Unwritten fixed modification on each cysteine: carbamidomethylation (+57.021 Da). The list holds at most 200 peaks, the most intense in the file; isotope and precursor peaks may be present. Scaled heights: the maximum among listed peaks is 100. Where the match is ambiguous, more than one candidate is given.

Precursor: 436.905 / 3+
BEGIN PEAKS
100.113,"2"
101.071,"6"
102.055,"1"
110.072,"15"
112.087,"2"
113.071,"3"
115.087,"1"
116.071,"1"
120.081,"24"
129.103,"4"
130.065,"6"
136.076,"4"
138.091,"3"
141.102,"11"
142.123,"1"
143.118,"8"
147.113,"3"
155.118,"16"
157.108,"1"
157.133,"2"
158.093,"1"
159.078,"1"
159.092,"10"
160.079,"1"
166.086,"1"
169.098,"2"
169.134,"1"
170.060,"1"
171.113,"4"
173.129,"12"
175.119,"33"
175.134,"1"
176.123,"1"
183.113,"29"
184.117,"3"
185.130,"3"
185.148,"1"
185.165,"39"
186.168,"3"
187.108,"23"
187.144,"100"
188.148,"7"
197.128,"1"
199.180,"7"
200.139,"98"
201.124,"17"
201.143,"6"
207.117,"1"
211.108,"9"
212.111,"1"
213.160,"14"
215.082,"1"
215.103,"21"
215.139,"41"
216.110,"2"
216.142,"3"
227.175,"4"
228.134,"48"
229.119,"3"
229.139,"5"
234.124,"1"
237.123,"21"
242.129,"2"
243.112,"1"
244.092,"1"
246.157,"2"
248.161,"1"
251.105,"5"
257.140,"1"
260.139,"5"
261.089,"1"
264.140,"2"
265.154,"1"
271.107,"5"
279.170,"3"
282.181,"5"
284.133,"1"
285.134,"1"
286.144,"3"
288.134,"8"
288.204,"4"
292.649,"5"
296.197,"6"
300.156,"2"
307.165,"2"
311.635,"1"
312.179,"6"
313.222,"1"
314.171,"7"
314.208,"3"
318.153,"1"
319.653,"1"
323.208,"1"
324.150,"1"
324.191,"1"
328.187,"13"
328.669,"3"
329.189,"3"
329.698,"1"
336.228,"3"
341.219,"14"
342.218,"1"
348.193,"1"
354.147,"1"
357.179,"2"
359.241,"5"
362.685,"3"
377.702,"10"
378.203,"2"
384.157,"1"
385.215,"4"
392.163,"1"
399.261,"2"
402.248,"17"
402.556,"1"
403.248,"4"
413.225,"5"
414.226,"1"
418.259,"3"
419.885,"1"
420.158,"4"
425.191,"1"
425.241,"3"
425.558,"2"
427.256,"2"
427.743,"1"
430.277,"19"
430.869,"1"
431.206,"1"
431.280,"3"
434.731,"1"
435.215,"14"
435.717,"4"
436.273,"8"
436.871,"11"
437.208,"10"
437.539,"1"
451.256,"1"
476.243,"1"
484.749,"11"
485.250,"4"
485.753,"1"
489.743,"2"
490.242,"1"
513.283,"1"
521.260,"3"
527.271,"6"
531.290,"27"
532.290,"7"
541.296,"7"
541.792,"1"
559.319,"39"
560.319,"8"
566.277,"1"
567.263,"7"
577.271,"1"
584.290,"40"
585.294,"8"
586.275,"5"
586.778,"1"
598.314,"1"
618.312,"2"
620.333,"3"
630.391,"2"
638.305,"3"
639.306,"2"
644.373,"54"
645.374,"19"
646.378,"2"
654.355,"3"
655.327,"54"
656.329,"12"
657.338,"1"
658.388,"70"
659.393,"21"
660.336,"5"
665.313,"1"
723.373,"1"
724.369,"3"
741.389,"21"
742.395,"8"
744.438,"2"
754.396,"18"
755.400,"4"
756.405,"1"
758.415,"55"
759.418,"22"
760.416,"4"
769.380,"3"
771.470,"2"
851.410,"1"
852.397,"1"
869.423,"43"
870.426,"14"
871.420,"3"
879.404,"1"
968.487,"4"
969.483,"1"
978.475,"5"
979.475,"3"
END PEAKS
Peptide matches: unassigned

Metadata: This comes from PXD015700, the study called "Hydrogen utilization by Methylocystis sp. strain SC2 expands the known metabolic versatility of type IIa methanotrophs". Sample from Methylocystis hydrogenophila. Sample details: strain: SC2; material: cells. Digestion of the proteins employed trypsin. Measurements were performed with Q Exactive as the instrument.